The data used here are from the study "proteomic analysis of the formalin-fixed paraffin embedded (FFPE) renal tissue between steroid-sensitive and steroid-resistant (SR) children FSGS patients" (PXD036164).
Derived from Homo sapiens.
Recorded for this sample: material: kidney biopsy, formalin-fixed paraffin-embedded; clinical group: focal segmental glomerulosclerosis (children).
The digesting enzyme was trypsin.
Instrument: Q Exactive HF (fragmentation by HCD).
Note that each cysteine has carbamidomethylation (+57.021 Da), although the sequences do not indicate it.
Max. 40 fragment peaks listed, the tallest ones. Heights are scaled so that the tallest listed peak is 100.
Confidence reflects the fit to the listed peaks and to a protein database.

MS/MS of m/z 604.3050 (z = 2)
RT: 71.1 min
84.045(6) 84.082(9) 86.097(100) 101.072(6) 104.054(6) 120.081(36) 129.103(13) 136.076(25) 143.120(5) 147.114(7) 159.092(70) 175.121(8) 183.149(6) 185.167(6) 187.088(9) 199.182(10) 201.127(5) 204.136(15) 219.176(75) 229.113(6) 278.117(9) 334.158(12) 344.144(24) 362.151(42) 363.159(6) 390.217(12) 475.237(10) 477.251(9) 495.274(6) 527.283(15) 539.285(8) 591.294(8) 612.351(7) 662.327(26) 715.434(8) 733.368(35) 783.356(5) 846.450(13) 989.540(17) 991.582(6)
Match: (fo)-FWIAANSWGK (leaning)
Neutral mass: 1206.595 Da
What each peak is:
84.045(6)[?] 84.082(9)[immonium K-NH3] 86.097(100)[immonium L/I] 101.072(6)[?] 104.054(6)[?] 120.081(36)[immonium F] 129.103(13)[y1-H2O+] 136.076(25)[?] 143.120(5)[?] 147.114(7)[y1+] 159.092(70)[immonium W] 175.121(8)[?] 183.149(6)[?] 185.167(6)[?] 187.088(9)[?] 199.182(10)[?] 201.127(5)[?] 204.136(15)[y2+] 219.176(75)[?] 229.113(6)[?] 278.117(9)[?] 334.158(12)[a2+] 344.144(24)[b2-H2O+] 362.151(42)[b2+] 363.159(6)[?] 390.217(12)[y3+] 475.237(10)[b3+] 477.251(9)[y4+] 495.274(6)[?] 527.283(15)[?] 539.285(8)[?] 591.294(8)[y5+] 612.351(7)[?] 662.327(26)[y6+] 715.434(8)[?] 733.368(35)[y7+] 783.356(5)[?] 846.450(13)[y8+] 989.540(17)[?] 991.582(6)[?]